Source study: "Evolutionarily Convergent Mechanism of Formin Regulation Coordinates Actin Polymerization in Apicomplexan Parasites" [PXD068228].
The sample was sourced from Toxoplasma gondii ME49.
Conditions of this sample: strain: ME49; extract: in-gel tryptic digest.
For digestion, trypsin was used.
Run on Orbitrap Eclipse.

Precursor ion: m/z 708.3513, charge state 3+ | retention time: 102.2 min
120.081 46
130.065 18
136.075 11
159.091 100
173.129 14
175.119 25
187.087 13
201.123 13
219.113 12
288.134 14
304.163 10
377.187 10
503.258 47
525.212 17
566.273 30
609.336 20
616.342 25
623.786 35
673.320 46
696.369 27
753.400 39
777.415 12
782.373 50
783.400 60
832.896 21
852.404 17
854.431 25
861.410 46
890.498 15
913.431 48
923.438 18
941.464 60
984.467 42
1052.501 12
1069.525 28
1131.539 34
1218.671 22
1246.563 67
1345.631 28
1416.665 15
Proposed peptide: LSGSSFFQSLQSASSSSLFR (high, 90%)
Formula: C93H143N25O32
Precursor error: -0.5 ppm
Intensity explained: 28%
Bond coverage: 8 of 19
Organism: Toxoplasma gondii
Neutral mass: 2122.032 Da
Marked peaks: 120.081 is F immonium; 173.129 is a2; 175.119 is y1; 201.123 is b2; 609.336 is y5; 696.369 is y6; 783.400 is y7; 854.431 is y8; 941.464 is y9; 1052.501 is y10-NH3; 1069.525 is y10
Looks chimeric with: ESWGTFAVDFAC[Carbamidomethyl]HIAQER (3+), giving 304.163 is y2; 503.258 is y4; 616.342 is y5; 753.400 is y6; 913.431 is y7; 984.467 is y8; 1131.539 is y9; 1246.563 is y10; 1345.631 is y11; 1416.665 is y12